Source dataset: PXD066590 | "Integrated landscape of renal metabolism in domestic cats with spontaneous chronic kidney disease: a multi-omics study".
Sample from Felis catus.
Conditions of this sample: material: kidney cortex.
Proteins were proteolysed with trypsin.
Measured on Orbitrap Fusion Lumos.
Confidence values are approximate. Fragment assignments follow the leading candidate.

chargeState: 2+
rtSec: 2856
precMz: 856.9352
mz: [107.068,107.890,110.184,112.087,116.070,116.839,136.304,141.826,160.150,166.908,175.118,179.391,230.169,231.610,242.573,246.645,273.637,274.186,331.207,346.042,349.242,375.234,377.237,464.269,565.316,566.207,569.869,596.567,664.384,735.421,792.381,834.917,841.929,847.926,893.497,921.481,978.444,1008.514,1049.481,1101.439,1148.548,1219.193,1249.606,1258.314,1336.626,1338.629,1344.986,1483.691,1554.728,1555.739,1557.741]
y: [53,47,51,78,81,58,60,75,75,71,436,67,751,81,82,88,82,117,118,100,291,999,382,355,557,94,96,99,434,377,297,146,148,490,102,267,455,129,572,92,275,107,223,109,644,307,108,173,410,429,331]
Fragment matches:
375.234	y3
230.169	whole tag
1336.626	y14
1049.481	y11
565.316	b3
847.926	parent-H2O 2+
978.444	y10
175.118	y1
664.384	b4
377.237	b1
735.421	b5
464.269	b2
1338.629	b12
792.381	y8
349.242	a1
1148.548	y12
921.481	b7
1249.606	y13
1008.514	b8
274.186	y2
112.087	R-NH3 immonium
Top candidate: [TMT6plex]-FSTVAGESGSADTVR [0.99]
PTMs: a TMT 6/10/11-plex tag on the N-terminus
Elemental formula: C69[13C]4H118N19[15N]O27
Theoretical neutral mass: 1711.8580 Da
Intensity explained: 70%
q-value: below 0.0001
Neutral mass: 1711.856 Da